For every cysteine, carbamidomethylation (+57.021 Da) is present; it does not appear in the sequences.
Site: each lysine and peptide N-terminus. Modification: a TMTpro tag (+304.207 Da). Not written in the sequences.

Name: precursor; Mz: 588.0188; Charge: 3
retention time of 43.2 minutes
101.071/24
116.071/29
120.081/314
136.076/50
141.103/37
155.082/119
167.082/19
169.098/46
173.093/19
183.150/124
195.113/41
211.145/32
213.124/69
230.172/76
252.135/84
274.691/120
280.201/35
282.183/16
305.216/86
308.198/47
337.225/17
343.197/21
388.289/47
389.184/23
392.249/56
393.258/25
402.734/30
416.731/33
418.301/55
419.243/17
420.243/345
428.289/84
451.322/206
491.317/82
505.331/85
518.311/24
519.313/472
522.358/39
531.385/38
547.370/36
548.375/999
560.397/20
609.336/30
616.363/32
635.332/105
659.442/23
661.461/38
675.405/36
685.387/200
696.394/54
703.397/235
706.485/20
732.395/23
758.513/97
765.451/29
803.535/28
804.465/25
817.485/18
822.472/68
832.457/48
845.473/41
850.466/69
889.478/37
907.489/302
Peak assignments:
451.322	y1 +K
548.375	y2 +P
274.691	y2 2+
661.461	y3 +I
758.513	y4 +P
428.289	y5 2+ +P
420.243	b1 +D
519.313	b2 +V
616.363	b3 +P
703.397	b4 +S
850.466	b5 +F
907.489	b6 +G
685.387	b4-H2O
832.457	b5-H2O
889.478	b6-H2O
392.249	a1
491.317	a2
675.405	a4
822.472	a5
155.082	internal-GP
183.150	internal-PI-CO
195.113	internal-PP
211.145	internal-PI
252.135	internal-GPP
308.198	internal-PPI
389.184	internal-PSFG
120.081	imm(F)
305.216	whole tag
Shortlist:
1. DVPSFGPPIPK [very high, 99%]
PTMs: only the fixed ones | Formula: C71[13C]14H134N14[15N]4O21 | Theoretical neutral mass: 1761.0322 Da | Error: +1.3 ppm | Bonds covered: 10 of 10 | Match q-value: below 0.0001 | From protein: Signal-induced proliferation-associated 1-like protein 1 (Sipa1l1, Q8C0T5) | Residues: 760-770 | Taxon: Mus musculus | Neutral mass: 1761.035 Da
Looks chimeric with: SQDPIIPALAK, 3+, precursor 587.70. Ions: y2 522.358, b3 635.332, y4 706.485, y5 803.535, b5 845.473

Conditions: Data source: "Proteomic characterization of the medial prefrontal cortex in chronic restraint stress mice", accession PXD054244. The sample was obtained from Mus musculus. The sample: material: medial prefrontal cortex. The protein sample was treated with trypsin for digestion. Instrument: Orbitrap Fusion Lumos.